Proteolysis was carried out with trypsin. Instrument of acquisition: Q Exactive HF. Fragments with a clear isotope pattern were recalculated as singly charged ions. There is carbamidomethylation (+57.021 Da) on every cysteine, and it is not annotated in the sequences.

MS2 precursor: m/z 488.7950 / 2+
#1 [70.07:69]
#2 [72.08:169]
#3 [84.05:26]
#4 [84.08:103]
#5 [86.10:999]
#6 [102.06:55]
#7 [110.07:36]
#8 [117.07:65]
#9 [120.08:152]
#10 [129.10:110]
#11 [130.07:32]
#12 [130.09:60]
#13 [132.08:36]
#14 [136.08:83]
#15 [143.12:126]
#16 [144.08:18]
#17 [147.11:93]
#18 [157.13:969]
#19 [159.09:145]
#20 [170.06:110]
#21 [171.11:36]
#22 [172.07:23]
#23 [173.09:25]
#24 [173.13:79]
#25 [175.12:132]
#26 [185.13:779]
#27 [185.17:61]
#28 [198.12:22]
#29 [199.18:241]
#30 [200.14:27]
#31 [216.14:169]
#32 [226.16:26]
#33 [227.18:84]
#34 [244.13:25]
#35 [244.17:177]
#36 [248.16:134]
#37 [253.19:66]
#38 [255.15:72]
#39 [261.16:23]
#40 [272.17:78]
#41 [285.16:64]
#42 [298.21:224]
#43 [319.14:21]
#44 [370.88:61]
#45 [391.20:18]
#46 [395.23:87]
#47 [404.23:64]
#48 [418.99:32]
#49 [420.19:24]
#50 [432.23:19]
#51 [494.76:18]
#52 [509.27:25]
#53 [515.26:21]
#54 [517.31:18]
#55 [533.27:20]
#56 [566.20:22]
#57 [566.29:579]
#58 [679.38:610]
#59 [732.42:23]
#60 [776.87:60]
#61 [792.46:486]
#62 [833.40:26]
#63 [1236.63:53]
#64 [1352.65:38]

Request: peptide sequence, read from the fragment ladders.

Precursor neutral mass is 975.575 Da (m/z 488.7950, charge state 2+).

The y series goes from the C-terminus, and its starting value is water plus a proton (19.018):
y1 147.11: +128.09 = K
y2 248.16: +101.05 = T
y3 395.23: +147.07 = F
y4 509.27: +114.04 = N
y5 566.29: +57.02 = G
y6 679.38: +113.09 = L/I
y7 792.46: +113.08 = L/I
From the final y ion to the whole peptide (MH+): 184.12 = tentatively A + L/I, order unknown

b fragments, read from the N-terminus, starting with one proton (1.007):
b2 185.13: +184.12 = tentatively A + L/I, order unknown
b3 298.21: +113.08 = L/I

Sequence with mass gaps: {184.12}LLGNFTK. L stands for leucine or isoleucine, which have the same mass.

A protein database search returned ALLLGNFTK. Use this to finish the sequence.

184.12 = AL (calculated 184.121)
The whole peptide comes to 975.575 Da, against 975.575 measured.

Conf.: high
Assigned peaks: 84.08 -> immonium K-NH3, 86.10 -> immonium L/I, 120.08 -> immonium F, 129.10 -> y_1-H2O, 130.09 -> y_1-NH3, 143.12 -> internal-LG-CO, 144.08 -> internal-GN-CO, 147.11 -> y_1, 157.13 -> a_2, 171.11 -> internal-LG, 172.07 -> internal-GN, 185.13 -> b_2, 199.18 -> internal-LL-CO, 227.18 -> internal-LL, 248.16 -> y_2, 285.16 -> internal-LGN, 298.21 -> b_3, 319.14 -> internal-GNF, 395.23 -> y_3, 420.19 -> internal-GNFT, 432.23 -> internal-LGNF, 509.27 -> y_4, 566.29 -> y_5, 679.38 -> y_6, 792.46 -> y_7